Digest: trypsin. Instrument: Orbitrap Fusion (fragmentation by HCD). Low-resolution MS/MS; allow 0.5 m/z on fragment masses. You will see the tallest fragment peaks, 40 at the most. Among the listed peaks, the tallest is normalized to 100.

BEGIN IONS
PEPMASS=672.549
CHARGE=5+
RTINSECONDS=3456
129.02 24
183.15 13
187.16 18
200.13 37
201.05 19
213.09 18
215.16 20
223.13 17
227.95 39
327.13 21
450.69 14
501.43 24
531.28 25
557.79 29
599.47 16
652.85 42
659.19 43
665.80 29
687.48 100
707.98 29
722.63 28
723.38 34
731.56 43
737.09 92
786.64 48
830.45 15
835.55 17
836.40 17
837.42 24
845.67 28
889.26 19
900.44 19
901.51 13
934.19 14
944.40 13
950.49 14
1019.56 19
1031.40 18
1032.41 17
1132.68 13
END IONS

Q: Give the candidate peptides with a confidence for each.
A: IRHVDAHATLSDGVVVQVMGELSNNGQPMRK, probability 99%

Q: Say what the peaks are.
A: {"129.02": "y1-H2O", "450.69": "b8++", "501.43": "b9++", "531.28": "y4", "659.19": "y5", "665.80": "y12++", "687.48": "b13++", "731.56": "y13++", "737.09": "b14++", "786.64": "b15++", "830.45": "y7", "900.44": "b8", "901.51": "b8 13C", "944.40": "y8", "1019.56": "b29+++", "1031.40": "y9"}

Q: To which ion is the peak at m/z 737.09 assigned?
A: The peak at m/z 737.09 is the ion b14++, which here means the first 14 residues (IRHVDAHATLSDGV), charge 2+.

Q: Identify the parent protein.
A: G3BP stress granule assembly factor 2 L homeolog isoform X1 (g3bp2.L, A0A8J0UCJ4), residues 89 to 119; the same sequence is also encoded elsewhere (other genes: 3).